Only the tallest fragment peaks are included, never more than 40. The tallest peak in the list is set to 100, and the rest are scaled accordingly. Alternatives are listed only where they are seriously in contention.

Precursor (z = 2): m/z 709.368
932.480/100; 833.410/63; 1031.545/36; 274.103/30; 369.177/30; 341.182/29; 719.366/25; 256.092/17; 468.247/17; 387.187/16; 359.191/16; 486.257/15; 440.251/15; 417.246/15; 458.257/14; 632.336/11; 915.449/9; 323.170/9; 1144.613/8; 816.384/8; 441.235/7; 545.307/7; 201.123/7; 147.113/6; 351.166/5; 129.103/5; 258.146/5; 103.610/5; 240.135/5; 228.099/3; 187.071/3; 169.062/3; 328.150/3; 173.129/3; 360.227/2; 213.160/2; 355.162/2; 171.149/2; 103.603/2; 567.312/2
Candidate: EGSLVVNSSQGGGVK
P(correct): 0.99
Modifications: none | Molecular formula: C58H100N18O23 | Calculated mass: 1416.7209 Da | Matched intensity: 84% | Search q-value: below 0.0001 | Precursor neutral mass: 1416.721 Da
Annotation:
m/z 147.113: y1 +K
m/z 360.227: y4 +GGV
m/z 417.246: y5 +G
m/z 545.307: y6 +Q
m/z 632.336: y7 +S
m/z 719.366: y8 +S
m/z 833.410: y9 +N
m/z 932.480: y10 +V
m/z 1031.545: y11 +V
m/z 187.071: b2 +EG
m/z 274.103: b3 +S
m/z 387.187: b4 +L
m/z 486.257: b5 +V
m/z 129.103: y1-H2O
m/z 816.384: y9-NH3
m/z 915.449: y10-NH3
m/z 169.062: b2-H2O
m/z 256.092: b3-H2O
m/z 369.177: b4-H2O
m/z 468.247: b5-H2O
m/z 567.312: b6-H2O
m/z 359.191: a4
m/z 458.257: a5
m/z 173.129: internal SL-CO
m/z 201.123: internal SL
m/z 213.160: internal LV
m/z 240.135: internal GSL-H2O
m/z 258.146: internal GSL

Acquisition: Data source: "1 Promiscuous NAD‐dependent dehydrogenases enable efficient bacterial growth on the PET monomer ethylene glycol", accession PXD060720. The sample comes from Paracoccus denitrificans SD1. Sample details: material: cells. The peptides come from proteins digested with trypsin. Acquired on Orbitrap Exploris 480 with HCD.